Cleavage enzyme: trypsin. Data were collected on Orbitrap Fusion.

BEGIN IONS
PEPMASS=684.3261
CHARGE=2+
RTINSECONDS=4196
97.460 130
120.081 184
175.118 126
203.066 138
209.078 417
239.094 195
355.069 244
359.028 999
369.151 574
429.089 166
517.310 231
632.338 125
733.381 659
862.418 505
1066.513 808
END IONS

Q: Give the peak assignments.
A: 120.081 is F immonium | 175.118 is y1 | 203.066 is b2 | 517.310 is y5 | 632.338 is y6 | 733.381 is y7 | 862.418 is y8 | 1066.513 is y10

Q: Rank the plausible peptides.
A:
- SDVGFETDAAISR - 99%

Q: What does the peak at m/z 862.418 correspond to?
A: mz=862.418; ion=y8; description=the last 8 residues (ETDAAISR), charge 1+